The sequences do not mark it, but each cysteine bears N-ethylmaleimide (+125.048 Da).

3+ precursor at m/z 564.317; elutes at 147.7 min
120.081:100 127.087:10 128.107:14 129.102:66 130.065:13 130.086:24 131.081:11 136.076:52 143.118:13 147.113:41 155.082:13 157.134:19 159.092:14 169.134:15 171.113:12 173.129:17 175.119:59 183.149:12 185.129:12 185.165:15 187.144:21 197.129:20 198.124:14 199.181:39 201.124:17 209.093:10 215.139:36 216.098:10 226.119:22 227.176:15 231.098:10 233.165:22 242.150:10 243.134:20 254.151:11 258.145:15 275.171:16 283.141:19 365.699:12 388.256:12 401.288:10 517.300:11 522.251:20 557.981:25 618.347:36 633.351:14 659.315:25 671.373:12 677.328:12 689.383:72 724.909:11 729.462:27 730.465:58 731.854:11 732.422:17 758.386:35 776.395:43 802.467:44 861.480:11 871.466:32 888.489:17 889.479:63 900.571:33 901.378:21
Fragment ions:
147.113 → y1 +K
275.171 → y2 +Q
388.256 → y3 +I
517.300 → y4 +E
618.347 → y5 +T
689.383 → y6 +A
802.467 → y7 +L
724.909 → y12²⁺
243.134 → b2 +EI
677.328 → b5 +YRD
776.395 → b6 +V
889.479 → b7 +L
129.102 → y1-H2O
130.086 → y1-NH3
258.145 → y2-NH3
671.373 → y6-H2O
659.315 → b5-H2O
758.386 → b6-H2O
871.466 → b7-H2O
215.139 → a2
861.480 → a7
136.076 → immonium Y
Proposed sequence: EIYRDVLLATEIQK
Assignment confidence: very high
Alternatives: nothing close
PTMs: none
Matched intensity: 44%
Bonds covered: 10 of 13
Protein: Protein hobbit (hob, Q9VZS7)
Protein positions: 2034-2047
Species: Drosophila melanogaster
Order not shown by the fragments: E1-I2, Y3-D5

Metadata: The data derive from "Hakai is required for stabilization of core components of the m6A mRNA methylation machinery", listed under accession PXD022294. The biological source of the sample is Drosophila melanogaster. Sample details: strain: S2R+; material: cells; genotype: control knockdown (lacZ dsRNA). The protease used was trypsin. Setup: Q Exactive Plus, HCD.